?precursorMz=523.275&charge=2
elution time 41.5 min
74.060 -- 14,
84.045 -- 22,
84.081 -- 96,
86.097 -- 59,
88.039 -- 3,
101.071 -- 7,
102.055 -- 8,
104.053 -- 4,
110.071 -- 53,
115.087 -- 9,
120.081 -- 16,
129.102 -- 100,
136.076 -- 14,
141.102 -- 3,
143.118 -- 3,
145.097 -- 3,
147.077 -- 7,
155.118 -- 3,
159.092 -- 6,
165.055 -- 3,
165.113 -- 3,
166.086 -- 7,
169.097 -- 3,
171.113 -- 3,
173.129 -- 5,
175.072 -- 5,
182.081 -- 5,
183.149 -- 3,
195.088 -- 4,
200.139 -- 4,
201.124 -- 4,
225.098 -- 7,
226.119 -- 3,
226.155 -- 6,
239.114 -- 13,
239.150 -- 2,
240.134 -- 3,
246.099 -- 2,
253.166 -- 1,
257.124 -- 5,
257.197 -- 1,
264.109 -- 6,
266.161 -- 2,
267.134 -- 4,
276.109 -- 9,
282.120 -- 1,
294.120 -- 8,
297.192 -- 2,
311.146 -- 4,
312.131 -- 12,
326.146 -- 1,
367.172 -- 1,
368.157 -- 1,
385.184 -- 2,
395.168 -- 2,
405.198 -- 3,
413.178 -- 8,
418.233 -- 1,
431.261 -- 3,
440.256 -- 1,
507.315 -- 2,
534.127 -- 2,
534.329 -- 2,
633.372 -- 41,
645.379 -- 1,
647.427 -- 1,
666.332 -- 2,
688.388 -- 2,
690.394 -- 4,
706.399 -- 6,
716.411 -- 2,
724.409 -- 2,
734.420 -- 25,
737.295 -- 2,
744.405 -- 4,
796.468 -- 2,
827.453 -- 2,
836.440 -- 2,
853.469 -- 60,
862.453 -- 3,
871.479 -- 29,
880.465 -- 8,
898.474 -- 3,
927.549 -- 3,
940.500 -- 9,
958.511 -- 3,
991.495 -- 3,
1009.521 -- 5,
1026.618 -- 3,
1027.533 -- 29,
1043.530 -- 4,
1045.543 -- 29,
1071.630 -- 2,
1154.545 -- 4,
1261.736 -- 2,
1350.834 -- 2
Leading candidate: SSHTPRITF
P(correct): 99%
Other contenders: none close
Modifications: none
Formula: C46H72N14O14
Calculated monoisotopic mass: 1044.5352 Da
Cleavages seen: 7 of 8
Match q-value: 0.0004
Source protein: Chromosome transmission fidelity protein 18 homolog (CHTF18, Q8WVB6)
Position in protein: 711-719
Labelled peaks: imm. T (74.060), imm. L/I (86.097), imm. H (110.071), imm. F (120.081), a2 (147.077), y1 (166.086), b2 (175.072), internal SH (225.098), internal HT (239.114), y2 (267.134), b3-H2O (294.120), b3 (312.131), internal SHT (326.146), a4 (385.184), b4-H2O (395.168), b4 (413.178), y5 (633.372), b6 (666.332), y6-H2O (716.411), y6 (734.420), y7-H2O (853.469), b8-H2O (862.453), y7 (871.479), b8 (880.465), y8-H2O (940.500), y8 (958.511), precursor (1045.543)

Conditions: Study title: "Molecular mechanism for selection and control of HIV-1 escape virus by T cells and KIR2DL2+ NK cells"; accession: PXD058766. Organisms in this study: Homo sapiens and Human immunodeficiency virus 1. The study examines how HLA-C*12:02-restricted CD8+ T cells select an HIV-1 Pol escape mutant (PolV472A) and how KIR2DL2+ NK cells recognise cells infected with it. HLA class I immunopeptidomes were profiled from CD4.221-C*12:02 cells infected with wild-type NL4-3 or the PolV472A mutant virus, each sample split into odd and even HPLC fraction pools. The experiment did not involve protease digestion of the sample. Acquisition instrument: Q Exactive HF.